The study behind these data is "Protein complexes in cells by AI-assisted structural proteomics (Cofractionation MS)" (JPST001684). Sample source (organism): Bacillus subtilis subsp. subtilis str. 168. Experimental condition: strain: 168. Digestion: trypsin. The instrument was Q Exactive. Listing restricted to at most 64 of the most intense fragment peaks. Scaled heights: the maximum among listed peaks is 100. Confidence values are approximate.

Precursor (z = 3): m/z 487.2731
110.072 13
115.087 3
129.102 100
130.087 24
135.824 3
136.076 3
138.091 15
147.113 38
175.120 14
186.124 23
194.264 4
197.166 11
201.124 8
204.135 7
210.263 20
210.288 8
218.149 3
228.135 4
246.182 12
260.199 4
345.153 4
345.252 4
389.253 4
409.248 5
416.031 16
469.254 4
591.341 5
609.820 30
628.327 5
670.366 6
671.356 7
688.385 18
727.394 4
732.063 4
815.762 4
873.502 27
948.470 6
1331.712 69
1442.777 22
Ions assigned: 1331.71 y_11, 609.82 y_10²⁺, 186.12 y_3-H2O²⁺, 175.12 y_1, 948.47 y_8, 591.34 y_5, 389.25 y_3
Leading candidate: KINRPMETTITR, very high
Modified residues: none | Molecular formula: C61H110N20O19S | Calculated mass: 1458.7977 Da | Cleavages seen: 6 of 11 | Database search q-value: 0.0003 | Protein match: Segregation and condensation protein A (scpA, P35154) | Location: 165-176 | Protein's organism: Bacillus subtilis | Residues whose order the peaks leave open: N3-R4, P5-E7, I10-T11